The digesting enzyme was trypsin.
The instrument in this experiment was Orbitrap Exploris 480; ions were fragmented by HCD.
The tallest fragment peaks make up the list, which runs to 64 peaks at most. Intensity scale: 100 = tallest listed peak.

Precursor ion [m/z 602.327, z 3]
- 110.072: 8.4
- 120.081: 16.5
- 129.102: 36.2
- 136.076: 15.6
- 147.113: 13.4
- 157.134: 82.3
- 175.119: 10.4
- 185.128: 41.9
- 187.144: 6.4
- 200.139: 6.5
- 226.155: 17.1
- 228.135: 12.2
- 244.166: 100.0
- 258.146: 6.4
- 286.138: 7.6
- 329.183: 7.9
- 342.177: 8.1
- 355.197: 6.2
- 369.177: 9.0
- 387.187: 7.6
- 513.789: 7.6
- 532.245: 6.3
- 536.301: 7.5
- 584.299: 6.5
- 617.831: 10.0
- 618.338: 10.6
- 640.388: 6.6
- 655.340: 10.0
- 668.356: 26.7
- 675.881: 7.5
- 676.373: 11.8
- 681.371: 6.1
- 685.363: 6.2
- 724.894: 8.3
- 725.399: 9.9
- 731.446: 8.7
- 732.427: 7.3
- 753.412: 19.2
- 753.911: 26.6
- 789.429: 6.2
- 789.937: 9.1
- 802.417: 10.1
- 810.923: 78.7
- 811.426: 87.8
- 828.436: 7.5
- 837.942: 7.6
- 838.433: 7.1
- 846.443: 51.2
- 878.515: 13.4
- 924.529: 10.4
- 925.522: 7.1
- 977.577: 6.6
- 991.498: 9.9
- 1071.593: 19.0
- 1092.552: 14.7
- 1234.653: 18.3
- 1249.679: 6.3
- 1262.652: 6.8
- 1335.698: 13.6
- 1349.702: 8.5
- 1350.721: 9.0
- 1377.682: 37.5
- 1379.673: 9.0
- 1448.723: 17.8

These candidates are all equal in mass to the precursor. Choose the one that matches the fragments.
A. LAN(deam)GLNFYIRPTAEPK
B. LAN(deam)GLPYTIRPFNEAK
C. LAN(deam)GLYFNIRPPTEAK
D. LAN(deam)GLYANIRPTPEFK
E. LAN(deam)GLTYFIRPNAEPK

Best fit: E
Matched b and y ions by option: 11 for A, 8 for B, 8 for C, 8 for D and 16 for E.

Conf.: 98%
Identified fragments:
120.081 F immonium
129.102 y1-H2O
136.076 Y immonium
147.113 y1
157.134 a2
185.128 b2
226.155 y2-H2O
244.166 y2
286.138 internal N(deam)GL
355.197 y3-H2O
387.187 internal N(deam)GLT
536.301 y9²⁺
617.831 y10²⁺
618.338 y10²⁺ M+1
655.340 y6
668.356 y11²⁺
681.371 b12²⁺
724.894 y12²⁺
725.399 y12²⁺ M+1
753.412 y13²⁺
753.911 y13²⁺ M+1
802.417 y14-NH3²⁺
810.923 y14²⁺
811.426 y14²⁺ M+1
846.443 y15²⁺
924.529 y8
1071.593 y9
1234.653 y10
1335.698 y11